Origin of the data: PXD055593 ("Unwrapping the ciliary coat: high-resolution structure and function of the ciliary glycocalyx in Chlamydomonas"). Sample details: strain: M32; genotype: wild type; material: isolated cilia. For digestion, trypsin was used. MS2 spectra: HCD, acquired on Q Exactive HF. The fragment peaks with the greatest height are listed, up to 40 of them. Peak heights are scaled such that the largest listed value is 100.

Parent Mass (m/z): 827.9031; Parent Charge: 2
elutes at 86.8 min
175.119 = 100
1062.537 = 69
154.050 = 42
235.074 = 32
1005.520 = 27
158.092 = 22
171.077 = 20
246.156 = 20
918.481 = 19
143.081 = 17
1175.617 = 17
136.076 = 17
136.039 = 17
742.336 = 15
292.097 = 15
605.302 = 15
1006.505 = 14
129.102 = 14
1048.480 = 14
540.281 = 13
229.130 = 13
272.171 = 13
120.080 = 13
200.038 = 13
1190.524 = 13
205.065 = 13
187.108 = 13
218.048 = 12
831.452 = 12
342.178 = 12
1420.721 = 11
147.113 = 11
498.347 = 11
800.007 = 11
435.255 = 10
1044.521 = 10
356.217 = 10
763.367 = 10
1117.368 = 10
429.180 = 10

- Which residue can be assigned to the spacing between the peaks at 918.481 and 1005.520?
  Observed difference: 87.039. Matching residue: serine (S). Residue mass: 87.032.

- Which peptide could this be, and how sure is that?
  #1 SM(+15.99)GSTLGSSGGGAMLVAR: 99%

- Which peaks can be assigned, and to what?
  175.119,y1+
246.156,y2+
831.452,y9+
918.481,y10+
1005.520,y11+
1062.537,y12+
1175.617,y13+
1420.721,y16+
235.074,b2+
292.097,b3+
158.092,y1-NH3+
229.130,y2-NH3+
1044.521,y12-H2O+
171.077,b2-CH4SO+
205.065,M(+15.99)G internal